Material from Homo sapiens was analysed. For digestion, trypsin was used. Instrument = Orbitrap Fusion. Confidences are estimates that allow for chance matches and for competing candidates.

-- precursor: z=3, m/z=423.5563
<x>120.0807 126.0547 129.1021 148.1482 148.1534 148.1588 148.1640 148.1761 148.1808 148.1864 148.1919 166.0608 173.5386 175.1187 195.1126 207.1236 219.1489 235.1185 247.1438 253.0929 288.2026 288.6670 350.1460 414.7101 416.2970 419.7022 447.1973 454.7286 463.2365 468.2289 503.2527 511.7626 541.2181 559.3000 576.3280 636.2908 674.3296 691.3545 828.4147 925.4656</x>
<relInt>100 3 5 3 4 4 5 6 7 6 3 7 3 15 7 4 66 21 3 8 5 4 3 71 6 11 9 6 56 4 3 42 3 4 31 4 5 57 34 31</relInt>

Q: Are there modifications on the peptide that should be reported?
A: Yes. Mods: carbamidomethylation on C7.

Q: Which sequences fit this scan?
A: FVPPHDC[Carbamidomethyl]KLR (very high)

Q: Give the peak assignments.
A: y1 (175.1187), y2 (288.2026), y3 (416.2970), y4 (576.3280), y4++ (288.6670), y5 (691.3545), y6 (828.4147), y6++ (414.7101), y7 (925.4656), y7++ (463.2365), y8++ (511.7626), b2 (247.1438), y4-NH3 (559.3000), y5-NH3 (674.3296), y8-NH3++ (503.2527), a2 (219.1489), int. PP (195.1126), int. PH-CO (207.1236), int. PH (235.1185), int. HD (253.0929), int. PHD (350.1460), int. PPHD (447.1973), int. HDC[Carbamidomethyl]K (541.2181), immonium F (120.0807)

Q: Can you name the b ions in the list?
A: b2.